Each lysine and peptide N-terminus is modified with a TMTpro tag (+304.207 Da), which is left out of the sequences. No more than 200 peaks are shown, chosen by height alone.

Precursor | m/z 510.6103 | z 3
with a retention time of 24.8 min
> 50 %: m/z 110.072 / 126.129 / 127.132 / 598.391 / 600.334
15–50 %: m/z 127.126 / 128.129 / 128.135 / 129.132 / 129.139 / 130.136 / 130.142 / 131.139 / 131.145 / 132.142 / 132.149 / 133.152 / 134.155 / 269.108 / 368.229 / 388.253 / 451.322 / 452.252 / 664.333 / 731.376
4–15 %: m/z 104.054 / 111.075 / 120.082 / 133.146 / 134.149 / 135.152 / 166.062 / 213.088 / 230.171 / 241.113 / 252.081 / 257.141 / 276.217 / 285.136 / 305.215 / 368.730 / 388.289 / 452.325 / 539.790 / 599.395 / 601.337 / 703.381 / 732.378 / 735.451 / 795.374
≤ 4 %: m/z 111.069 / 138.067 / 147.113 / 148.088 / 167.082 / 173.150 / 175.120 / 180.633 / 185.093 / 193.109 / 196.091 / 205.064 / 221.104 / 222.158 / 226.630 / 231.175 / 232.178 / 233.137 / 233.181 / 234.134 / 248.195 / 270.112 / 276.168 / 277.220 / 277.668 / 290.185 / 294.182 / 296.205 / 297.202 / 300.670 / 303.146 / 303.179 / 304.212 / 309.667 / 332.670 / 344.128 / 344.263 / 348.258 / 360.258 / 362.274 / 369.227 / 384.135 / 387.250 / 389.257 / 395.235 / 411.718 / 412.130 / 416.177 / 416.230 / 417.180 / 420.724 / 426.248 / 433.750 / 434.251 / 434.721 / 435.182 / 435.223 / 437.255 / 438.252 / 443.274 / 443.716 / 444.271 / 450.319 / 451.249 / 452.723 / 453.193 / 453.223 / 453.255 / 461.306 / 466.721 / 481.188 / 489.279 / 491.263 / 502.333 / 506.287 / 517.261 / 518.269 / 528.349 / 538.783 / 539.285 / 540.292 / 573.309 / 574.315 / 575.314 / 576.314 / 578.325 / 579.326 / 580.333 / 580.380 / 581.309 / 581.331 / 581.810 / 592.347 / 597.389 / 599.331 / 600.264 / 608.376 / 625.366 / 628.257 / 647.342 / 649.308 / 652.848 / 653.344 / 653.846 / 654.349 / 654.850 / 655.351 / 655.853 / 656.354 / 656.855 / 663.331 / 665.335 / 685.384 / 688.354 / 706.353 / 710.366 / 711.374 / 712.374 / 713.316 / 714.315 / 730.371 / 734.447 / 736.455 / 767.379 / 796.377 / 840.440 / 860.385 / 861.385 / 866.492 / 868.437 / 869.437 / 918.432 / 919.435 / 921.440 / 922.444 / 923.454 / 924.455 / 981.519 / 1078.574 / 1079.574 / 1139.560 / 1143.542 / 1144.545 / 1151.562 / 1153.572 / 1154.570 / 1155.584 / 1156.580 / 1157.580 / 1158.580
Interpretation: M(ox)PDMHFK
Match confidence: high
Could also be: n/a
Modifications: oxidation on M1; Calculated mass: 1528.8027 Da; Matched intensity: 82%; Cleavages seen: 6 of 6; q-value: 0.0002; From protein: AHNAK nucleoprotein (Ahnak, E9Q616); Neutral mass: 1528.809 Da
Labelled peaks: y1 = 451.322; y2 = 598.391; y3 = 735.451; y3^2 = 368.229; y4 = 866.492; y4^2 = 433.750; y5 = 981.519; y5^2 = 491.263; y6 = 1078.574; y6^2 = 539.790; b1 = 452.252; b3 = 664.333; b4 = 795.374; b5^2 = 466.721; y2-H2O = 580.380; b3-CH4SO = 600.334; b4-CH4SO = 731.376; b5-CH4SO = 868.437; a4 = 767.379; parent-CH4SO^3 = 489.279; internal PD-CO = 185.093; internal PD = 213.088; internal MH-CO = 241.113; internal HF-CO = 257.141; internal MH = 269.108; internal HF = 285.136; internal PDM = 344.128; internal DMH = 384.135; internal MHF = 416.177; internal PDMH = 481.188; internal PDMHF = 628.257; M immonium = 104.054; H immonium = 110.072; F immonium = 120.082; whole tag = 305.215; tag reporter = 126.129; tag reporter = 127.126; tag reporter = 127.132; tag reporter = 128.129; tag reporter = 128.135; tag reporter = 129.132; tag reporter = 129.139; tag reporter = 130.136; tag reporter = 130.142; tag reporter = 131.139; tag reporter = 131.145; tag reporter = 132.142; tag reporter = 132.149; tag reporter = 133.146; tag reporter = 133.152; tag reporter = 134.149; tag reporter = 134.155; tag reporter = 135.152; H immonium M+1 = 111.075; internal MH M+1 = 270.112; y3^2 M+1 = 368.730; internal MHF M+1 = 417.180; y4^2 M+1 = 434.251; y1 M+1 = 452.325; y6^2 M+1 = 540.292; y2 M+1 = 599.395; b3-CH4SO M+1 = 601.337; b3 M+1 = 665.335; b4-CH4SO M+1 = 732.378; y3 M+1 = 736.455; b4 M+1 = 796.377; b5-CH4SO M+1 = 869.437; y6 M+1 = 1079.574

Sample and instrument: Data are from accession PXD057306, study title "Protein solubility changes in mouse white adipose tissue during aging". organism=Mus musculus. Sample details: run type: fraction series; material: white adipose tissue; fraction: basic pH reverse phase fraction 34. Digestion of the proteins employed trypsin. The fragmentation method was HCD, and the measurements were made on Q Exactive HF.